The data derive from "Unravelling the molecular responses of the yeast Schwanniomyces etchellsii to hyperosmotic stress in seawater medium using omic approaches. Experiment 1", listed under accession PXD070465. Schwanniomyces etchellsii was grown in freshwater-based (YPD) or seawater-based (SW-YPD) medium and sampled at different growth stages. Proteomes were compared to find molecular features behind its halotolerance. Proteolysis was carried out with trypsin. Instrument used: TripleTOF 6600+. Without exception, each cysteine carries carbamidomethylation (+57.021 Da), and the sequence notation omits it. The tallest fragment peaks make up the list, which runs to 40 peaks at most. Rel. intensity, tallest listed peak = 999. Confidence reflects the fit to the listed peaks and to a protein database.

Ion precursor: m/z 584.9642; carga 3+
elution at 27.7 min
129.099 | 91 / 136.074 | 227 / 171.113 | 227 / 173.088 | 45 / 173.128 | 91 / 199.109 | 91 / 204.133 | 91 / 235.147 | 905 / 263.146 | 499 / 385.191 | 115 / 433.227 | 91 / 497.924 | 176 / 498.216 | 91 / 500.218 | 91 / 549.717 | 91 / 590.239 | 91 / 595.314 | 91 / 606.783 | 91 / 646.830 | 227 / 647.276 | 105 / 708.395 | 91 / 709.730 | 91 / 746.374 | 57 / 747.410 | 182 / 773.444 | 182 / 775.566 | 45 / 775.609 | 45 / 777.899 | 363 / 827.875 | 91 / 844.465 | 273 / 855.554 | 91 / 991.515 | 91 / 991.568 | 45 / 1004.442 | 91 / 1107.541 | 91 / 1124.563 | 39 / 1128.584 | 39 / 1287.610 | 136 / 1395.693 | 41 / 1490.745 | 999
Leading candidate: YVPTWDFAAVHVYGK
How sure: 90%
Lower-ranked matches: n/a
PTMs: none; Chemical formula: C86H117N19O21; Monoisotopic mass: 1751.8671 Da; Precursor error: +2.1 ppm; Cleavages seen: 6 of 14; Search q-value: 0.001
Explained peaks:
- immonium Y, 136.074
- int. AV, 171.113
- int. PT, 199.109
- y2, 204.133
- a2, 235.147
- y11(2+), 646.830
- y7, 773.444
- y8, 844.465
- b11, 1287.610
- y13, 1490.745